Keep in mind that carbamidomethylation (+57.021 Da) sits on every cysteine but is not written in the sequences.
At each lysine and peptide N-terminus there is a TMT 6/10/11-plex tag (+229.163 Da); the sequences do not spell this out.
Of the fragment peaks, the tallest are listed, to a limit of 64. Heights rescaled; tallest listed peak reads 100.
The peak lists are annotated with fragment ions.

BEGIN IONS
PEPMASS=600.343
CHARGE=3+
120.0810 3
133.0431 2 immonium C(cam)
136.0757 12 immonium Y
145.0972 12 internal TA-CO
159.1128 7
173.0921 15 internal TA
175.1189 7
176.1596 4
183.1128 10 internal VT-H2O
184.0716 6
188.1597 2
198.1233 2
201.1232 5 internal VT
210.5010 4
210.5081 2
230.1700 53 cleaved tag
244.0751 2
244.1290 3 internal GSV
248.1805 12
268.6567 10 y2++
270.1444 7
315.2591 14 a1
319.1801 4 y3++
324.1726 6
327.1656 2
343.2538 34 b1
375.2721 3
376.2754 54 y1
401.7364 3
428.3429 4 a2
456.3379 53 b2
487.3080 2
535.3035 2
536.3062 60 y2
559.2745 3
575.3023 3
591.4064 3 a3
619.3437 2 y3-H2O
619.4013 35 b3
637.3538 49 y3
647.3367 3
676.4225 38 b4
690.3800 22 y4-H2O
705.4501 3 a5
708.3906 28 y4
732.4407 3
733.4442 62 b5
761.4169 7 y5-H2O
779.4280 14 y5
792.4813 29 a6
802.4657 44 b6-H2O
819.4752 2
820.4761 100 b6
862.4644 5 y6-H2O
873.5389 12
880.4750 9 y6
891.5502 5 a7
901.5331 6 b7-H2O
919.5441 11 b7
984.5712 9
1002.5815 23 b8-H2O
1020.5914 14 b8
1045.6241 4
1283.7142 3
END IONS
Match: IIYGGSVTAATCK
Confidence in the match: high, 99%
Other contenders: n/a
Modifications: only the fixed ones | Formula: C74[13C]8H137N17[15N]2O23S | Cleavages seen: 12 of 12 | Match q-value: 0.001 | Observed mass: 1798.007 Da | Order taken from the database: none

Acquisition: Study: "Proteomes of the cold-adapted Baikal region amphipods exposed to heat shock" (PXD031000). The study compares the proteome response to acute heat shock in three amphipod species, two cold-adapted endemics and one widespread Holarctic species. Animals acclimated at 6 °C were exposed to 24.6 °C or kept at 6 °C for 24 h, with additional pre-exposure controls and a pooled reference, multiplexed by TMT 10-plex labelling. Sample conditions: organism: Eulimnogammarus cyaneus; material: whole body; mixed conditions: heat shock (24.6 °C, 24 h), control 6 °C before and after exposition, pooled reference. Digestion was done with trypsin. Data were collected on Q Exactive. Peaks come from MaxQuant's processed lists, in which most multiply charged fragments are given as 1+.